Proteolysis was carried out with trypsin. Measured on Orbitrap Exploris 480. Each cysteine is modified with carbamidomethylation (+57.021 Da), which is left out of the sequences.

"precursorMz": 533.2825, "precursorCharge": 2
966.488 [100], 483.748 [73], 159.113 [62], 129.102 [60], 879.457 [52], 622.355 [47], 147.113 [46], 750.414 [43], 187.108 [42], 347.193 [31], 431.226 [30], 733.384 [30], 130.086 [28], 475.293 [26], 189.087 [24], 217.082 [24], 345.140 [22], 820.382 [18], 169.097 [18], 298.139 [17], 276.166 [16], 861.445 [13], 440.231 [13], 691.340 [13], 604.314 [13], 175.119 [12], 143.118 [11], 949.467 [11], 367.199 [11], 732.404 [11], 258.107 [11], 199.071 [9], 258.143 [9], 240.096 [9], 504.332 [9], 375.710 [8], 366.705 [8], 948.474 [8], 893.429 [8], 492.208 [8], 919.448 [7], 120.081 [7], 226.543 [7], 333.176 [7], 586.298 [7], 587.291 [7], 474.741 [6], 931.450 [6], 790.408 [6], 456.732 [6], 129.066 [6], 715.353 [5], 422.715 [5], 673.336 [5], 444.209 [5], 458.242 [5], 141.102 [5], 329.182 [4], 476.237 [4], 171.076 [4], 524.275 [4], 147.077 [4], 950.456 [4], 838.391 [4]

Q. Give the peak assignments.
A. y1 +K at 147.113 | y3 +AE at 347.193 | y5 +FK at 622.355 | y6 +Q at 750.414 | y6^2+ at 375.710 | y7 +E at 879.457 | y7^2+ at 440.231 | y8 +S at 966.488 | y8^2+ at 483.748 | b2 +VS at 187.108 | b4 +EQ at 444.209 | b7 +FKA at 790.408 | b8 +E at 919.448 | y1-18 at 129.102 | y1-17 at 130.086 | y2-18 at 258.143 | y3-18 at 329.182 | y6-18 at 732.404 | y6-17 at 733.384 | y6-18^2+ at 366.705 | y6-17^2+ at 367.199 | y7-18 at 861.445 | y7-18^2+ at 431.226 | y8-18 at 948.474 | y8-17 at 949.467 | y8-18^2+ at 474.741 | b2-18 at 169.097 | b3-18 at 298.139 | a2 at 159.113 | parent-18^2+ at 524.275 | int. SE-28 at 189.087 | int. SE-18 at 199.071 | int. SE at 217.082 | int. EQ-18 at 240.096 | int. EQ at 258.107 | int. SEQ at 345.140 | int. SEQF at 492.208 | imm(F) at 120.081

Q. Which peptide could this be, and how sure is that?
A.
1. VSEQFKAEK 99%

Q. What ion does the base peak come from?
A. m/z: 966.488 | Ion: y8 | Description: the last 8 residues (SEQFKAEK), charge 1+